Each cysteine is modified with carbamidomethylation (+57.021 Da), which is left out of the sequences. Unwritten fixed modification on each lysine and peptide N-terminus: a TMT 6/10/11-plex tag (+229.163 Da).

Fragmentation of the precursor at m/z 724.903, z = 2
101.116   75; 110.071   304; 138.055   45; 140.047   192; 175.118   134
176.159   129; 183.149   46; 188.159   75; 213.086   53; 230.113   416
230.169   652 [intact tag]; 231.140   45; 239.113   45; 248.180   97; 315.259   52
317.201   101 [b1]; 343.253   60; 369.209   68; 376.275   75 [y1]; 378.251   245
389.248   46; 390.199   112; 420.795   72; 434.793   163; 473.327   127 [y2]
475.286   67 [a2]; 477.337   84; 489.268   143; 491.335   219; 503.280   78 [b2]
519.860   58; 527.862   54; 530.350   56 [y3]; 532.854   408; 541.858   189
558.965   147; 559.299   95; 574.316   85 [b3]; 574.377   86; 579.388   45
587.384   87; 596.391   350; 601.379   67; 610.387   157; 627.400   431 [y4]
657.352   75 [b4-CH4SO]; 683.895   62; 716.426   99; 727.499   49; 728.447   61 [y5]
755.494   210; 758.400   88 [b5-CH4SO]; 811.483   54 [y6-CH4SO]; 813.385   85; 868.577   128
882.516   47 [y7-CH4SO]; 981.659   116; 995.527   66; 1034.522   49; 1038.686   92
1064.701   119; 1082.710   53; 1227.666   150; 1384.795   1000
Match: SWAM(+15.99)TPGPK
Estimated confidence: 0.90
Other possibilities: none found
Modifications: oxidation on M4
Calculated monoisotopic mass: 1447.7899 Da
Explained intensity: 22%
Bond coverage: 8 of 8
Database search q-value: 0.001
Protein: aldehyde dehydrogenase (NAD(+)) (NEMVEDRAFT_v1g175287, A7SXC6)
Taxon: Nematostella vectensis
Order not shown by the fragments: none

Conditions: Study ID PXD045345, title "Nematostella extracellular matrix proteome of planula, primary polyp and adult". The sample was prepared from Nematostella vectensis. Sample conditions: material: decellularized mesoglea (extracellular matrix). Digestion enzyme: trypsin. The instrument in this experiment was Q Exactive.